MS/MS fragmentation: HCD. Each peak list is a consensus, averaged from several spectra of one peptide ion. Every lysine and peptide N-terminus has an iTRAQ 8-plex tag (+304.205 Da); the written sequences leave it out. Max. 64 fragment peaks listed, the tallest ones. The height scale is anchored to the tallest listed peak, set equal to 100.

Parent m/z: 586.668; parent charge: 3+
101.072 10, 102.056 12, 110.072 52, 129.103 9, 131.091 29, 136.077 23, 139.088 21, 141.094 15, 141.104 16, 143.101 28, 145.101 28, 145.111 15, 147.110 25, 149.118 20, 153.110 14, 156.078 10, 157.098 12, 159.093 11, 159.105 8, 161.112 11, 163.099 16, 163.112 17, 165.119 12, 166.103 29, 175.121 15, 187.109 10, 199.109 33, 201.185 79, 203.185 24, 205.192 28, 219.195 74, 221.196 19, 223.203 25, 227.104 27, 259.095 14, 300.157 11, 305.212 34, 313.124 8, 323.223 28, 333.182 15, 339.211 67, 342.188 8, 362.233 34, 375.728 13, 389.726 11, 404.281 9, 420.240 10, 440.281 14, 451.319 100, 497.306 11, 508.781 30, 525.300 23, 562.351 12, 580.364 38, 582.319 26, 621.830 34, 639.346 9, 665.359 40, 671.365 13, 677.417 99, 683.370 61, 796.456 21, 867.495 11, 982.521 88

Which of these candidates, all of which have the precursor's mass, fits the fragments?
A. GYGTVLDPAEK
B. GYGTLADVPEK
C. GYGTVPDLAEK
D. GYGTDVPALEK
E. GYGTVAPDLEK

GYGTLADVPEK, choice B.

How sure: 99%
Peaks accounted for: 451.319 [y1], 580.364 [y2], 677.417 [y3], 339.211 [y3²⁺], 362.233 [b1], 525.300 [b2], 582.319 [b3], 683.370 [b4], 796.456 [b5], 867.495 [b6], 982.521 [b7], 562.351 [y2-H2O], 665.359 [b4-H2O], 497.306 [a2], 300.157 [LAD internal], 102.056 [imm(E)], 136.077 [imm(Y)], 305.212 [whole tag]